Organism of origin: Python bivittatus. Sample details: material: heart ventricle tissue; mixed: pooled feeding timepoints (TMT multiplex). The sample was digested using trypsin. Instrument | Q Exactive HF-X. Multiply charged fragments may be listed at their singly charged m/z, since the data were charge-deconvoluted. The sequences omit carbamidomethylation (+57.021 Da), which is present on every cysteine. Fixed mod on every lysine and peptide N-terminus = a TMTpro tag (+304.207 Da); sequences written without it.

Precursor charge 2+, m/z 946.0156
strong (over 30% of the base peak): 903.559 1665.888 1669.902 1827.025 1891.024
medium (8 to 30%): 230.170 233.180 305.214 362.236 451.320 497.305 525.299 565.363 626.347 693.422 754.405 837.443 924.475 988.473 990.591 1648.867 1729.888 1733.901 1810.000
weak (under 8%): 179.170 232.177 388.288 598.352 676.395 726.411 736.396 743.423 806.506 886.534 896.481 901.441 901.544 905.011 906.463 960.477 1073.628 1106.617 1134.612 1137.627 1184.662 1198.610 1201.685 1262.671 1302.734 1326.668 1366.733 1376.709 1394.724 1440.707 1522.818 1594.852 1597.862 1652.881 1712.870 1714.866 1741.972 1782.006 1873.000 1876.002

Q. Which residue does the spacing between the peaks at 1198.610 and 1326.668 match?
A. Between the peaks lies a gap of 128.058, matching glutamine (Q), for which the residue mass is 128.059.

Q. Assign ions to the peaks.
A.
305.214: tag ion
362.236: b1
451.320: y1
497.305: a2
525.299: b2
565.363: y2
598.352: a3
626.347: b3
676.395: y3-17
693.422: y3
726.411: a4
736.396: b4-18
754.405: b4
806.506: y4
837.443: b5-64
886.534: y5-17
901.441: b5
903.559: y5
924.475: b6-64
960.477: a6
988.473: b6
990.591: y6
1073.628: y7-64
1134.612: b8-64
1137.627: y7
1198.610: b8
1201.685: y8-64
1262.671: b9-64
1302.734: y9-64
1326.668: b9
1366.733: y9
1376.709: b10-64
1440.707: b10
1891.024: parent

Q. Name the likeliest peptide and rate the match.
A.
  GYTQM[+15.9949]SPIQNK, 99%

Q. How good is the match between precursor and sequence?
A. The mass error is 0.0 ppm, as the calculated m/z is 946.0156.

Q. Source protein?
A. Laminin subunit alpha-5-like (LOC103052526, A0A9F5J3R0), residues 842 to 852.

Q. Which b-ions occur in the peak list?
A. b1, b2, b3, b4, b5, b6, b8, b9 and b10.